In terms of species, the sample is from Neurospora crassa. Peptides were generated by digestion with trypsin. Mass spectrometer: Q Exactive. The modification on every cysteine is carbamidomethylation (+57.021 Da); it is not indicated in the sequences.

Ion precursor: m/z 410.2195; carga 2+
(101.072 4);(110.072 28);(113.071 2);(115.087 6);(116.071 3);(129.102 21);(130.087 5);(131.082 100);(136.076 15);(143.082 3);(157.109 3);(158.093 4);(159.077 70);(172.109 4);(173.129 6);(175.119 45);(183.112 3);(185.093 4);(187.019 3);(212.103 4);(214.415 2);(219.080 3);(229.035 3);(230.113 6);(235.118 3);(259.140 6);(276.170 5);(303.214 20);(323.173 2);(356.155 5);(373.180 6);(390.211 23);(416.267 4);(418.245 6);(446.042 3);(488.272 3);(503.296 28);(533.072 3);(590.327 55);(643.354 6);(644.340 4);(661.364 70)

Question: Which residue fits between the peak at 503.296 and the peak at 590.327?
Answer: Difference 87.031, in line with serine (S) (residue mass 87.032).

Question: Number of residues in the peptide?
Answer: The peptide has 7 residues.

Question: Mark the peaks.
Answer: y5 = 590.327; y1 = 175.119; y4 = 503.296; y3 = 390.211; y3-17 = 373.180; b2 = 230.113; y2-17 = 259.140; y2 = 276.170; a1 = 101.072; b2-18 = 212.103; y1-17 = 158.093; y1-18 = 157.109

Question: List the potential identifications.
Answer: QTSLNTR, very strong

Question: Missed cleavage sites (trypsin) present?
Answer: No.

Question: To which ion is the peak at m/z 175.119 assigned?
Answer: That's y1 at m/z 175.119, in other words the last residue (R), charge 1+.

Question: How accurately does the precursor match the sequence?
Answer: Expected m/z 410.2196; deviation -0.2 ppm.